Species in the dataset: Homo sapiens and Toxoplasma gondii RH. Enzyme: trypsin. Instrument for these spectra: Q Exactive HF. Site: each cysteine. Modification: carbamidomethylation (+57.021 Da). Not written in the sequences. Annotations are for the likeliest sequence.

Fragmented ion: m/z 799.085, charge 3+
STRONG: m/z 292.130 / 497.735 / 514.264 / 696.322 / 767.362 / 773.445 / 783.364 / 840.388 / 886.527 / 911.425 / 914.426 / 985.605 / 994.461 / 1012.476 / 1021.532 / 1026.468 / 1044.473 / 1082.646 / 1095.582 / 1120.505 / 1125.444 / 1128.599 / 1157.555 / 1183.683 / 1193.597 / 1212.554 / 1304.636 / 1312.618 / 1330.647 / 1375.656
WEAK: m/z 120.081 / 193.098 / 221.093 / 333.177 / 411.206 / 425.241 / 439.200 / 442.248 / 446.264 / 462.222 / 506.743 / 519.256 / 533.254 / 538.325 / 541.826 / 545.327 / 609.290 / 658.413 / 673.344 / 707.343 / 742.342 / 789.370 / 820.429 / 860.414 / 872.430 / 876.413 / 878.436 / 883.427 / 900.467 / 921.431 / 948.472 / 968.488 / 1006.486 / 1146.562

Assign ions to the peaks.
* 333.177 = y3 +GEK
* 446.264 = y4 +L
* 545.327 = y5 +V
* 658.413 = y6 +I
* 773.445 = y7 +D
* 886.527 = y8 +L
* 985.605 = y9 +V
* 1082.646 = y10 +P
* 541.826 = y10++
* 1183.683 = y11 +T
* 514.264 = b4
* 783.364 = b7 +GPD
* 840.388 = b8 +G
* 911.425 = b9 +A
* 1012.476 = b10 +T
* 506.743 = b10++
* 1212.554 = b12 +AE
* 994.461 = b10-H2O
* 497.735 = b10-H2O++
* 533.254 = b11-H2O++
* 860.414 = b17-H2O++
* 883.427 = a9
* 425.241 = int(PVLD)
* 538.325 = int(PVLDI)

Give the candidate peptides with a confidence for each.
LREN(deam)GPDGATAETPVLDIVLGEK
Estimated confidence: probable
Other candidates: none found

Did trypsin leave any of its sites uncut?
Missed cleavage count: 1; located after R2.

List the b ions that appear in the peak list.
b4, b7, b8, b9, b10 and b12.

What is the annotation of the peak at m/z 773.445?
The identity of the m/z 773.445 peak is y7: the last 7 residues (DIVLGEK), charge 1+.

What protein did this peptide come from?
Glycerate kinase (BN1205_103860, V4ZCI9, Toxoplasma gondii), residues 327 to 349.